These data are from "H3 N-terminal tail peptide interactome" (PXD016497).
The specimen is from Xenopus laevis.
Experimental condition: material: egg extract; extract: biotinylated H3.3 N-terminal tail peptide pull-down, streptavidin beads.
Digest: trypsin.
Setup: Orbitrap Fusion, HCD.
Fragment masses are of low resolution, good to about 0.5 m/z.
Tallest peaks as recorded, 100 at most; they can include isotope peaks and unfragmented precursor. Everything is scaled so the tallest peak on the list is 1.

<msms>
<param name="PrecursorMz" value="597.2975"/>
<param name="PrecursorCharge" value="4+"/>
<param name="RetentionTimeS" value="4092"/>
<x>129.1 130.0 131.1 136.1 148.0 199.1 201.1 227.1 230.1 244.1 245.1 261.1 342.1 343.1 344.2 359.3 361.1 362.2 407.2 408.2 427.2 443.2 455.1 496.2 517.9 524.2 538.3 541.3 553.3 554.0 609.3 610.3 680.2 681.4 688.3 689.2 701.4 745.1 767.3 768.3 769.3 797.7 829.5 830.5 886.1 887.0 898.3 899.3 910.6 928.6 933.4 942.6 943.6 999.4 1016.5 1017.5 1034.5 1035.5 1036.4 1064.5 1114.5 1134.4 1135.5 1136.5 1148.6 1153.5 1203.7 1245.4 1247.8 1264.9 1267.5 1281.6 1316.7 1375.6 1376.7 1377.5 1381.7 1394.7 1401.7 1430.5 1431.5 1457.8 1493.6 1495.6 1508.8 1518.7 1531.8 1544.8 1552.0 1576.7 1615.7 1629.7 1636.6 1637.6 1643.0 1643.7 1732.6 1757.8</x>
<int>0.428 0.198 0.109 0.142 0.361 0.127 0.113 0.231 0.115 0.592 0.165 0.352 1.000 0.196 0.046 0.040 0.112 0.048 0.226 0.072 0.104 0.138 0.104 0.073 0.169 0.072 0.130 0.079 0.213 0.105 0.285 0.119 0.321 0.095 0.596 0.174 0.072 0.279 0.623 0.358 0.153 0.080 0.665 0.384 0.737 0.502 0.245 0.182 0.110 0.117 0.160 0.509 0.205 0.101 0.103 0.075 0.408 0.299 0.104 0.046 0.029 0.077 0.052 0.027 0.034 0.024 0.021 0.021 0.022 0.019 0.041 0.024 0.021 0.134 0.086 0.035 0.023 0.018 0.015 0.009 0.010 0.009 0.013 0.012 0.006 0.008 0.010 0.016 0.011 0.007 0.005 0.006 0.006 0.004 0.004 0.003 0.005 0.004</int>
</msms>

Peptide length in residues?
The peptide is 21 residues long.

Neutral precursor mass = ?
Applying (m/z − 1.00728) × 4 yields 2385.161 Da.

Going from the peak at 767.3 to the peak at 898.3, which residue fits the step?
The separation is 131.0, consistent with methionine (M) at residue mass 131.0.

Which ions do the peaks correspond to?
129.1	y1-H2O
136.1	immonium Y
227.1	y2-NH3
244.1	y2
407.2	y3
408.2	y3 isotope
427.2	b4
517.9	b9++
538.3	y4
609.3	y5
610.3	y5 isotope
680.2	y6
688.3	b12++
745.1	b13++
767.3	y7
768.3	y7 isotope
898.3	y8
899.3	y8 isotope
933.4	b8
1016.5	b9-H2O
1034.5	b9
1035.5	b9 isotope
1114.5	b10-NH3
1375.6	b12
1376.7	b12 isotope

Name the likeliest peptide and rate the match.
LKGKYDDITPEDIMSAAMYPK
Confidence in the match: confident, 99%

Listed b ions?
b4, b8, b9, b12 and b13.

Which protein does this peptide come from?
Pyruvate carboxylase (pc.L, A0A974D4L2), residues 994 to 1014.